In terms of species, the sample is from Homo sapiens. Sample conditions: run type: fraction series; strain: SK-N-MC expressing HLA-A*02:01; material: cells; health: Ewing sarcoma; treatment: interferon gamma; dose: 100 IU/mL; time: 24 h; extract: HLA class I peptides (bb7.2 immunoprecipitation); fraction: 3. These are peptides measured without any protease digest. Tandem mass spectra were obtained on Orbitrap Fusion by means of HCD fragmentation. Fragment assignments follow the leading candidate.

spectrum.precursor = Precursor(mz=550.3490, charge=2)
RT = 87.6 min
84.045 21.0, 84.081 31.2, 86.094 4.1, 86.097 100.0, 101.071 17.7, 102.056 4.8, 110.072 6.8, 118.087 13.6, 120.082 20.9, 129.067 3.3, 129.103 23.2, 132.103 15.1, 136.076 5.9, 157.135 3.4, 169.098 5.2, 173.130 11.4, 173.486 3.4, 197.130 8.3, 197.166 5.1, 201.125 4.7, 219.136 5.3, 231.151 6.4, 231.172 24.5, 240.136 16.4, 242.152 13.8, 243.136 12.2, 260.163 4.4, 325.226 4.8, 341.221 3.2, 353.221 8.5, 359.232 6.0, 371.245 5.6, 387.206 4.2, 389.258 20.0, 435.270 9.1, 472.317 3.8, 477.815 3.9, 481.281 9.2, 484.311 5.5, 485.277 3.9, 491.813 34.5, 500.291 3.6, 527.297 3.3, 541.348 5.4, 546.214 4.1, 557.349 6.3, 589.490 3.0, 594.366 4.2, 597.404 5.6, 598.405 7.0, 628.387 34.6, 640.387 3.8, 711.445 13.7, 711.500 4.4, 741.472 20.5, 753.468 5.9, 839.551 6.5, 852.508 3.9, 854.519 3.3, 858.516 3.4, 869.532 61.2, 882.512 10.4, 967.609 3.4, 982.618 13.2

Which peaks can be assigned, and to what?
118.087	y1
231.172	y2
359.232	y3
472.317	y4
711.445	y7
858.516	y8
389.258	b3
557.349	b5
628.387	b6
741.472	b7
869.532	b8
435.270	b8 2+
982.618	b9
491.813	b9 2+
341.221	y3-H2O
371.245	b3-H2O
852.508	b8-NH3
541.348	prec-H2O 2+
169.098	internal PA
240.136	internal PAA
242.152	internal LQ
353.221	internal PAAL
387.206	internal FPAA
481.281	internal PAALQ
594.366	internal PAALQL
84.045	imm Q-NH3
84.081	imm K-NH3
86.097	imm L/I
101.071	imm Q
120.082	imm F

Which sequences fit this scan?
KIFPAALQLV
Probability: 0.99

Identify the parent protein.
Trifunctional purine biosynthetic protein adenosine-3 (GART, P22102), residues 982 to 991.

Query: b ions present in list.
b3, b5, b6, b7, b8 and b9.

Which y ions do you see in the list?
y1, y2, y3, y4, y7 and y8.